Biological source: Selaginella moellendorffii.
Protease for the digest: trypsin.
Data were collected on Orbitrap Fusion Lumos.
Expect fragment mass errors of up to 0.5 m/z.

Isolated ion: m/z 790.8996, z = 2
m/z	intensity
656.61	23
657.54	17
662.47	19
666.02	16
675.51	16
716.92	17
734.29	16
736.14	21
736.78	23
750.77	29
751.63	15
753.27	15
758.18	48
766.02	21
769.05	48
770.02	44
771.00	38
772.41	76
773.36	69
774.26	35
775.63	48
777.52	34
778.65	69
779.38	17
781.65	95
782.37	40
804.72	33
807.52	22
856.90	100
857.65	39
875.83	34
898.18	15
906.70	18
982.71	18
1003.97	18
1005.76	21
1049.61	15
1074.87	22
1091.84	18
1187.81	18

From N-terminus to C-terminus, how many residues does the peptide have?
A total of 14 residues.

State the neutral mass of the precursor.
Subtract 1.00728 from the m/z and multiply the result by 2: 1579.785 Da.

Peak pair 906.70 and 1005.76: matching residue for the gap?
Observed difference: 99.06. Matching residue: valine (V). Residue mass: 99.07.

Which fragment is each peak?
y6 675.51 | y7 +E 804.72 | y8 +A 875.83 | y10 +AQ 1074.87 | y12++ +QQ 666.02 | b7 777.52 | b8 +E 906.70 | b9 +V 1005.76 | b11-H2O 1187.81 | precursor-H2O++ 782.37

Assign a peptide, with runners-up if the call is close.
{"SYQQAQAEVTVTQK": "confident"}

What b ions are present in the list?
b7, b8 and b9.

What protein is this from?
Aldehyde dehydrogenase domain-containing protein (SELMODRAFT_90262, D8RC17), residues 121 to 134 (not unique: other genes encoding it, 1).

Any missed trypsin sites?
None.